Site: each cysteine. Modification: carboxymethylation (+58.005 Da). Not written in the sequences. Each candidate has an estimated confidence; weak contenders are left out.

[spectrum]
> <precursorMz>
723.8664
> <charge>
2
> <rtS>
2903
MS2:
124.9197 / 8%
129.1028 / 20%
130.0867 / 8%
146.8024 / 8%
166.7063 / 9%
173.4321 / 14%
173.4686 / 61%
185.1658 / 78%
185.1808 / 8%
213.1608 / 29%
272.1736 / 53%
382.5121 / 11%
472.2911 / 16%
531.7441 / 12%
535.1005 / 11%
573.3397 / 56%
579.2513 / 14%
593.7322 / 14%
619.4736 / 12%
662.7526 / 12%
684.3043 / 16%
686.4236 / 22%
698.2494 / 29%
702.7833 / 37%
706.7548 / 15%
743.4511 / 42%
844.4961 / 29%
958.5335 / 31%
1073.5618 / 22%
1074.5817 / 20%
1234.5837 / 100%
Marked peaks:
mz,ion
272.1736,y2 +PR
472.2911,y4 +TV
573.3397,y5 +T
686.4236,y6 +I
743.4511,y7 +G
844.4961,y8 +T
958.5335,y9 +N
1073.5618,y10 +D
1234.5837,y11 +C
213.1608,b2 +IV
185.1658,a2
Best candidate: IVCDNTGITTVPR 0.99
Intensity explained: 58%
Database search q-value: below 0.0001
Measured neutral mass: 1445.718 Da
Residues the ladder does not order: I1-V2, T10-V11, P12-R13

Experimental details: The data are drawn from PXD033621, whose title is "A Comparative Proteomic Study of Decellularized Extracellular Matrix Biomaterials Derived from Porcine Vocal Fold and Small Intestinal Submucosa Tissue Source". The material is from Sus scrofa. The sample: material: vocal fold; treatment: native (not decellularized). Proteolysis was carried out with trypsin. These spectra were measured on Orbitrap Fusion.